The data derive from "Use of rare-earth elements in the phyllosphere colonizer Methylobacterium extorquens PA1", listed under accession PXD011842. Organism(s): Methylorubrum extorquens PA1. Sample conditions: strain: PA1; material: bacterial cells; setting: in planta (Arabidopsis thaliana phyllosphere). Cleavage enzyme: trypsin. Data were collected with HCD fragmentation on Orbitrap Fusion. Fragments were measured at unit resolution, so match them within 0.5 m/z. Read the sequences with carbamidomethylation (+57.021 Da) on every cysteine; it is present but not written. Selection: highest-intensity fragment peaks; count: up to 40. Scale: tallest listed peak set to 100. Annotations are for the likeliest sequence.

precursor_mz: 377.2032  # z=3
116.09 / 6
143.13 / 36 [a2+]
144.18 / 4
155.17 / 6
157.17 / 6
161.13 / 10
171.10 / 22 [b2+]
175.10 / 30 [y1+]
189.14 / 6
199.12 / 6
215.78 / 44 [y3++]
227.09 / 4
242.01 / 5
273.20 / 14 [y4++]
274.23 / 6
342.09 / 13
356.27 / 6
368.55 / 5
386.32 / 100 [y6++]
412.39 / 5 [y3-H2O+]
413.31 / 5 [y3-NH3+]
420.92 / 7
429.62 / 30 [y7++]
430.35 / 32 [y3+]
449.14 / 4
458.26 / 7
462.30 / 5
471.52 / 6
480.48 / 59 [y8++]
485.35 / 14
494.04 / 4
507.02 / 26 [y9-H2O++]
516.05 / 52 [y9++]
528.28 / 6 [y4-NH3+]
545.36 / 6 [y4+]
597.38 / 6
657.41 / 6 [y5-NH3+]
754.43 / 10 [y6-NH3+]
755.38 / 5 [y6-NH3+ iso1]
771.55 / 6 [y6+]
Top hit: VATSPEDVRR
Est. probability: 99%
Competing matches: none close
PTMs: none; Chemical formula: C46H80N16O17; Calculated monoisotopic mass: 1128.5887 Da; Mass error: -0.9 ppm; Explained intensity: 78%; Bond coverage: 7 of 9; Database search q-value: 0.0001; Source protein: Uncharacterized protein (KEC54_21510, A0AAX3WC83); Organism: Methylorubrum extorquens